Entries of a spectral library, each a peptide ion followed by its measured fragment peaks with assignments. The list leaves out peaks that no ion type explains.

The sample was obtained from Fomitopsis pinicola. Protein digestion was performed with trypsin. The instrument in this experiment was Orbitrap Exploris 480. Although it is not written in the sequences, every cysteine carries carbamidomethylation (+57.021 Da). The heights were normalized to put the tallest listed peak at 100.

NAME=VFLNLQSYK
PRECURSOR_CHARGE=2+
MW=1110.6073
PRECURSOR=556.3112
mz	INTENSITY	ion
120.081	100	F immonium
129.102	31	y(1)-H2O
130.086	6	y(1)-NH3
136.076	28	Y immonium
147.113	16	y(1)
219.149	86	a(2)
228.135	12	internal LN
247.145	37	b(2)
310.176	7	y(2)
397.213	15	y(3)
508.244	8	y(4)-NH3
525.271	13	y(4)
638.351	12	y(5)
752.395	36	y(6)
865.475	69	y(7)
1012.558	22	y(8)
Confidence in the match: 0.99

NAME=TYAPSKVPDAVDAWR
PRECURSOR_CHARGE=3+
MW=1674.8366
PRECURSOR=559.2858
mz	INTENSITY	ion
136.076	29	Y immonium
175.119	29	y(1)
237.123	100	a(2)
265.119	25	b(2)
313.188	24	internal PSK
412.254	11	internal PSKV
432.235	16	y(3)
465.224	13	y(8)++
547.266	12	y(4)
717.362	9	y(6)
929.447	77	y(8)
1028.516	13	y(9)
Confidence in the match: 0.99

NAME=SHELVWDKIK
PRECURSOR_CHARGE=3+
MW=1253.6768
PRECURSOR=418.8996
mz	INTENSITY	ion
129.102	53	y(1)-H2O
130.086	10	y(1)-NH3
147.113	22	y(1)
159.092	100	W immonium
197.104	8	a(2)
225.099	59	b(2)
244.130	18	internal DK
260.198	22	y(2)
267.111	5	internal HE
336.691	11	y(5)-NH3++
354.141	86	b(3)
357.213	13	internal DKI
388.296	14	y(3)
439.232	7	a(4)
467.225	54	b(4)
486.294	7	y(4)-NH3
503.323	33	y(4)
543.293	16	internal WDKI
566.297	15	b(5)
689.395	25	y(5)
Confidence in the match: 0.99